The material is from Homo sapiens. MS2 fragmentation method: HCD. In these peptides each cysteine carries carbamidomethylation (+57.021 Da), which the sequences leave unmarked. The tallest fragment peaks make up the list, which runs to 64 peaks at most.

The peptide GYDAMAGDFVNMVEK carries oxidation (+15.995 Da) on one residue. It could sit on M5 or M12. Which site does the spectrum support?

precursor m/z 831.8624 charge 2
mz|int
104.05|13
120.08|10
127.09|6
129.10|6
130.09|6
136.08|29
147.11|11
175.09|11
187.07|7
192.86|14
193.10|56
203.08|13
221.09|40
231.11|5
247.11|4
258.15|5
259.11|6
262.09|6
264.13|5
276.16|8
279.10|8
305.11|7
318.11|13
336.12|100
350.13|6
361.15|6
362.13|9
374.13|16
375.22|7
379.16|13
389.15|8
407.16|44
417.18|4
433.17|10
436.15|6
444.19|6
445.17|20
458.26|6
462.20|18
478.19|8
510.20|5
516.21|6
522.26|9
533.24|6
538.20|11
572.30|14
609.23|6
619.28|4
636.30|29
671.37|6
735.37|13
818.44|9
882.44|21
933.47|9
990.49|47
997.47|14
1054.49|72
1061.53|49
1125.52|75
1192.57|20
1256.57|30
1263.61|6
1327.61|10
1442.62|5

The position is M12, as in GYDAMAGDFVNM(ox)VEK. Supporting ion data: y5 at 636.30, y9 at 1054.49 and y10 at 1125.52. Fit: M12, not M5.

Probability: 0.99
Fragment assignments: b3 = 336.12 | y10 = 1125.52 | y9 = 1054.49 | a2 = 193.10 | y10-64 = 1061.53 | y9-64 = 990.49 | b4 = 407.16 | b2 = 221.09 | y11 = 1256.57 | y5 = 636.30 | immonium Y = 136.08 | y7 = 882.44 | y11-64 = 1192.57 | y5-64 = 572.30 | y8 = 997.47 | a4 = 379.16 | b3-18 = 318.11 | y6 = 735.37 | internal AM = 203.08 | immonium M = 104.05 | y1 = 147.11 | b5 = 538.20 | internal AM-28 = 175.09 | y12 = 1327.61 | immonium F = 120.08 | y7-64 = 818.44 | y8-64 = 933.47 | y4 = 522.26 | b4-18 = 389.15 | internal YD = 279.10 | y2 = 276.16 | y3 = 375.22 | internal DA = 187.07 | y1-18 = 129.10 | y1-17 = 130.09 | y12-64 = 1263.61 | internal VNM(ox) = 361.15 | internal NM(ox) = 262.09 | y4-64 = 458.26 | b6 = 609.23 | y6-64 = 671.37 | internal YDA = 350.13 | a5 = 510.20 | y13 = 1442.62 | y2-18 = 258.15 | internal M(ox)V = 247.11 | y5-17 = 619.28